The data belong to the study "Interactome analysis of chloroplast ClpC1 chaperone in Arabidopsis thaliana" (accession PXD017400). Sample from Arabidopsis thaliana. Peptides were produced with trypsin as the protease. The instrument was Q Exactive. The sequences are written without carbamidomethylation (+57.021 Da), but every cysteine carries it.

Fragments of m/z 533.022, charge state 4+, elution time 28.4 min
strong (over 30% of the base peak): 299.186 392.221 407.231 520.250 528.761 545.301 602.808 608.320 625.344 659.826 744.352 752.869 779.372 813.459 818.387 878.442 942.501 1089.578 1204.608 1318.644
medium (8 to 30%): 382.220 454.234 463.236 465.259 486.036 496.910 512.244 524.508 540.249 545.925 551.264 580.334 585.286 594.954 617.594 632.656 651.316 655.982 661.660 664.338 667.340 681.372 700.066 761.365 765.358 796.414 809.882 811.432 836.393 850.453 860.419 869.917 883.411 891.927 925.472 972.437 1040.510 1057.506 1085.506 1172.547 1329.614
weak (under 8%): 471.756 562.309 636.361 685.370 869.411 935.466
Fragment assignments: {"y6": 813.459, "y6 2+": 407.231, "y7": 942.501, "y7 2+": 471.756, "y8": 1089.578, "y8 2+": 545.301, "y9": 1204.608, "y9 2+": 602.808, "y10": 1318.644, "y10 2+": 659.826, "y11 2+": 752.869, "b5": 625.344, "b6": 811.432, "b7": 925.472, "b7 2+": 463.236, "b8": 1040.510, "b12 2+": 818.387, "b12 3+": 545.925, "b13 2+": 891.927, "b13 3+": 594.954, "b14 3+": 632.656, "b15 3+": 661.660, "y10-NH3 2+": 651.316, "y11-NH3 2+": 744.352, "b3-NH3": 382.220, "b5-NH3": 608.320, "b7-H2O 2+": 454.234, "b8-NH3 2+": 512.244, "b9-H2O 2+": 585.286, "b12-NH3 2+": 809.882, "b13-NH3 2+": 883.411, "prec-NH3 4+": 528.761}
Likeliest peptide: KRNPEWNDFEYRFISK
Match confidence: 99%
Calculated mass: 2128.0490 Da
Bonds covered: 10 of 15
Taxon: Arabidopsis thaliana
Precursor neutral mass: 2128.059 Da